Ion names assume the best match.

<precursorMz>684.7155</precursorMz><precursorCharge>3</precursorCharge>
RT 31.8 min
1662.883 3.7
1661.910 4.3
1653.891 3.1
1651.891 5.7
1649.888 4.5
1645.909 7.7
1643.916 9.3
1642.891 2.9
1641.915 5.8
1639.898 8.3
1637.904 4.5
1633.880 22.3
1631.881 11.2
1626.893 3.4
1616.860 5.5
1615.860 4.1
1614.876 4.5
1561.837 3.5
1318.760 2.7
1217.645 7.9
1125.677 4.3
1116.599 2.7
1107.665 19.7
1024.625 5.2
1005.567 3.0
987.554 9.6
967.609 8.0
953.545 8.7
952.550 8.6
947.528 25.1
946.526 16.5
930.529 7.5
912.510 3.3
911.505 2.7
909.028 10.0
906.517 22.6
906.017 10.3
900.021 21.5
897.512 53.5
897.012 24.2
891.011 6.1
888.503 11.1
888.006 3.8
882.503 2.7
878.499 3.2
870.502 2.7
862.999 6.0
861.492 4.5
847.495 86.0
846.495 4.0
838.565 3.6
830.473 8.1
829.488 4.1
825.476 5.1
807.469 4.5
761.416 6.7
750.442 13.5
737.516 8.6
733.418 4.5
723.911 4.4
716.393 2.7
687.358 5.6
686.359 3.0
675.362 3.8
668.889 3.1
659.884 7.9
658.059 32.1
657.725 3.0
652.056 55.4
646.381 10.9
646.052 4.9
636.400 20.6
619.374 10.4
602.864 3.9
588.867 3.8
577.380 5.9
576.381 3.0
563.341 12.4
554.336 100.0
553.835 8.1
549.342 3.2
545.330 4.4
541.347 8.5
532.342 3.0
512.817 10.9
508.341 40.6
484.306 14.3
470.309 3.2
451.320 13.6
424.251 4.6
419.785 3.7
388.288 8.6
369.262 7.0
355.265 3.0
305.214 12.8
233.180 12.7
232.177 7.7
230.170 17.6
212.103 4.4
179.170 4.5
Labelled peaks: 212.103 = int. PN, 305.214 = whole tag, 369.262 = b1++, 419.785 = b2++, 424.251 = y5++, 451.320 = y1+, 484.306 = b3++, 508.341 = y2+, 512.817 = b4++, 554.336 = b5-H3PO4++, 602.864 = b6-H3PO4++, 619.374 = y3-NH3+, 636.400 = y3+, 652.056 = precursor-H3PO4+++, 659.884 = b7-H3PO4++, 723.911 = b8-H3PO4++, 733.418 = y4-NH3+, 737.516 = b1+, 750.442 = y4+, 830.473 = y5-NH3+, 838.565 = b2+, 847.495 = y5+, 930.529 = y6-H3PO4+, 967.609 = b3+, 987.554 = y7-H3PO4+, 1024.625 = b4+, 1107.665 = b5-H3PO4+, 1116.599 = y8-H3PO4+, 1217.645 = y9-H3PO4+, 1318.760 = b7-H3PO4+
What it could be: {"[TMTpro]-K[TMTpro]TEGT[Phospho]PNQGK[TMTpro]": 0.99}
Elemental formula: C67[13C]21H150N17[15N]6O29P; Monoisotopic mass: 2051.1234 Da; Intensity explained: 47%; Bond coverage: 9 of 9; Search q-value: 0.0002; Species: Homo sapiens; Observed mass: 2051.125 Da

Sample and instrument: The sample is from Homo sapiens. Conditions of this sample: strain: HEC-50B; material: cells; time: 12 days culture; extract: phosphopeptides (Fe-NTA enrichment); mixed conditions: wild type and MAPK14 knockout, 2D monolayer and 3D spheroid; fraction: 1. The peptides result from digestion with trypsin. Instrument: Orbitrap Exploris 480, HCD.